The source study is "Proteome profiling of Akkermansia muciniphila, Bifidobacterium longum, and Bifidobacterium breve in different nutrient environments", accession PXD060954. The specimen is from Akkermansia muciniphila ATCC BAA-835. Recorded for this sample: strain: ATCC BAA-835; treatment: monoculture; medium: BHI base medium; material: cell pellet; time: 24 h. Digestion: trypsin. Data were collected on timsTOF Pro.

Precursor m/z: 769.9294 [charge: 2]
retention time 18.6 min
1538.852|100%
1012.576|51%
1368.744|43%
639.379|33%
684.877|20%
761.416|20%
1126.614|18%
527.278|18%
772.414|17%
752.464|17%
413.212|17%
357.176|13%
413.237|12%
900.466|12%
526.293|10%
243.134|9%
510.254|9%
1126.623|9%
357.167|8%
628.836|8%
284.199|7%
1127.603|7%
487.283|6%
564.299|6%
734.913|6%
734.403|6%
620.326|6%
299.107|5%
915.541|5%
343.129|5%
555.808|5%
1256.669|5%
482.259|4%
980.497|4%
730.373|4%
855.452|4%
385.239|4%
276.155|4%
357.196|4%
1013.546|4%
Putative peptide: AVLENPYILIHEK (prob. 0.99)
PTMs: none
Calculated mass: 1537.8504 Da
Precursor error: -4.0 ppm
Matched intensity: 77%
Backbone bonds with an ion: 10 of 12
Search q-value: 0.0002
From protein: Chaperonin GroEL (groEL, B2UKV8)
Neutral mass: 1537.844 Da
Termini: one end was not made by the enzyme
Residues whose order the peaks leave open: P6-Y7, E12-K13
Peak assignments: y2 (276.155), y3 (413.212), y4 (526.293), y5 (639.379), y6 (752.464), y8 (1012.576), y9 (1126.623), y11 (1368.744), y11 2+ (684.877), y12 2+ (734.403), b3 (284.199), b4 (413.237), b5 (527.278), b8 (900.466), b9 (1013.546), b5-NH3 (510.254), a4 (385.239), p-NH3 2+ (761.416), p (1538.852), internal LE (243.134), internal LEN (357.176)